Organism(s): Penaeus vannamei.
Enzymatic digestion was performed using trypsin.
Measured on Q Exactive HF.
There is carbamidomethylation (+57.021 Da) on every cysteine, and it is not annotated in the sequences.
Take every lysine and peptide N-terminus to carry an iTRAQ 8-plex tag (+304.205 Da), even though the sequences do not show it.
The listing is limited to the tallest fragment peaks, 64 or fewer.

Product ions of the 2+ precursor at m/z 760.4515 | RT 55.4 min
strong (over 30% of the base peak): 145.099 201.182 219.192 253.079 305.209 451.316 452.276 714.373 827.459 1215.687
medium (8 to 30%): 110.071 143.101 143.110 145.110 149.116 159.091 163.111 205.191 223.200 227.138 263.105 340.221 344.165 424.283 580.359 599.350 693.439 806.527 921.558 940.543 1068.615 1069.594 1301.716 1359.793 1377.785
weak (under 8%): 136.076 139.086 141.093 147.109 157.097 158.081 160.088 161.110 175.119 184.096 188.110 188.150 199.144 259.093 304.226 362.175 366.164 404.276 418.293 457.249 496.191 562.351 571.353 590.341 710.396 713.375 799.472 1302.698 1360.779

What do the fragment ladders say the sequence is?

The precursor ion (m/z 760.4515, charge 2+) has a neutral mass of 1518.888 Da.

From the C-terminus, the y series, with water plus one proton (19.018) as its origin:
y1 451.316: +432.298 = K(+304.21)
y2 580.359: +129.043 = E
y3 693.439: +113.080 = L/I
y4 806.527: +113.088 = L/I
y5 921.558: +115.031 = D
y6 1068.615: +147.057 = F
Last y ion to whole peptide (MH+): 451.28 = F with the terminal +304.21

For the b series, read from the N-terminus and start from a proton (1.007):
b1 452.276: +451.269 = F with the terminal +304.21
b2 599.350: +147.074 = F
b3 714.373: +115.023 = D
b4 827.459: +113.086 = L/I
b5 940.543: +113.084 = L/I
b6 1069.594: +129.051 = E
MH+ minus water minus the last b ion: 432.29 = K(+304.21)

FFDLLEK matches; calculated mass 1518.891 Da. Telling L from I takes more than these masses.

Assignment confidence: high
Fragment matches: y1+ at 451.32, y2+ at 580.36, y3+ at 693.44, y4+ at 806.53, y5+ at 921.56, y6+ at 1068.62, b1+ at 452.28, b2+ at 599.35, b3+ at 714.37, b4+ at 827.46, b5+ at 940.54, b6+ at 1069.59, y2-H2O+ at 562.35, a1+ at 424.28, a2+ at 571.35, whole tag at 305.21